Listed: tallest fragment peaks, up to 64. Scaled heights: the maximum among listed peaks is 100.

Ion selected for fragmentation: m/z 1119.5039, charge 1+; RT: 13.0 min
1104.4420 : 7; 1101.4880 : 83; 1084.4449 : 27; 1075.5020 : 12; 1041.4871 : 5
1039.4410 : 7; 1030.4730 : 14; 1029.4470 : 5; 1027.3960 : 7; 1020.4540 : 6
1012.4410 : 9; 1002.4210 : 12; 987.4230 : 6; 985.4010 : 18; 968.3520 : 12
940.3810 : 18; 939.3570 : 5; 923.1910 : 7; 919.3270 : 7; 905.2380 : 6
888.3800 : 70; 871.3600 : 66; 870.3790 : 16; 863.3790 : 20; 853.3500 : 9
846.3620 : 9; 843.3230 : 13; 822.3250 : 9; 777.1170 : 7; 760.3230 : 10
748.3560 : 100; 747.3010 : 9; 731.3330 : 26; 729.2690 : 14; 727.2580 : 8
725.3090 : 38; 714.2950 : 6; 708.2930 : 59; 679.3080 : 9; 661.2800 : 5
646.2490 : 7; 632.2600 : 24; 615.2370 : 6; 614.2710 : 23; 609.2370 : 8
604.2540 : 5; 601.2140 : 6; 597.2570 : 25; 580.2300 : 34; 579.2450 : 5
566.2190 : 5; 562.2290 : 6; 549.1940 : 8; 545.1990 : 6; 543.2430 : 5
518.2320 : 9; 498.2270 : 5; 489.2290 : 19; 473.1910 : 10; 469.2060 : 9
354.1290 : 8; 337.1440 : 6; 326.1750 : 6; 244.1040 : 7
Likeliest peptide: QQDPQQYNV (prob. 99%)
Modified residues: none
Chemical formula: C47H70N14O18
Monoisotopic mass: 1118.4993 Da
Share of listed intensity explained: 57%
Cleavages seen: 7 of 8
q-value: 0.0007
Species: Homo sapiens
Measured neutral mass: 1118.497 Da
Order not shown by the fragments: none
Fragment ions:
1104.4420 : 7 <?>; 1101.4880 : 83 <prec-H2O>; 1084.4449 : 27 <?>; 1075.5020 : 12 <?>; 1041.4871 : 5 <?>
1039.4410 : 7 <?>; 1030.4730 : 14 <?>; 1029.4470 : 5 <?>; 1027.3960 : 7 <?>; 1020.4540 : 6 <?>
1012.4410 : 9 <?>; 1002.4210 : 12 <b8>; 987.4230 : 6 <?>; 985.4010 : 18 <b8-NH3>; 968.3520 : 12 <?>
940.3810 : 18 <?>; 939.3570 : 5 <?>; 923.1910 : 7 <?>; 919.3270 : 7 <?>; 905.2380 : 6 <?>
888.3800 : 70 <b7>; 871.3600 : 66 <b7-NH3>; 870.3790 : 16 <b7-H2O>; 863.3790 : 20 <y7>; 853.3500 : 9 <?>
846.3620 : 9 <y7-NH3>; 843.3230 : 13 <?>; 822.3250 : 9 <?>; 777.1170 : 7 <?>; 760.3230 : 10 <?>
748.3560 : 100 <y6>; 747.3010 : 9 <?>; 731.3330 : 26 <y6-NH3>; 729.2690 : 14 <?>; 727.2580 : 8 <?>
725.3090 : 38 <b6>; 714.2950 : 6 <?>; 708.2930 : 59 <b6-NH3>; 679.3080 : 9 <?>; 661.2800 : 5 <?>
646.2490 : 7 <?>; 632.2600 : 24 <?>; 615.2370 : 6 <?>; 614.2710 : 23 <?>; 609.2370 : 8 <?>
604.2540 : 5 <?>; 601.2140 : 6 <?>; 597.2570 : 25 <b5>; 580.2300 : 34 <b5-NH3>; 579.2450 : 5 <b5-H2O>
566.2190 : 5 <?>; 562.2290 : 6 <?>; 549.1940 : 8 <?>; 545.1990 : 6 <?>; 543.2430 : 5 <?>
518.2320 : 9 <?>; 498.2270 : 5 <?>; 489.2290 : 19 <?>; 473.1910 : 10 <?>; 469.2060 : 9 <b4>
354.1290 : 8 <?>; 337.1440 : 6 <?>; 326.1750 : 6 <?>; 244.1040 : 7 <?>

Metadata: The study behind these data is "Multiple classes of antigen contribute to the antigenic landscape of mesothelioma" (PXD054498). Organism of origin: Homo sapiens. Sample conditions: material: pleural effusion cells; clinical group: epithelioid malignant pleural mesothelioma; extract: HLA class I peptides (W6/32 immunoprecipitation). Prep note: protease digestion skipped. Spectrometer: Bruker Daltonics timsTOF series.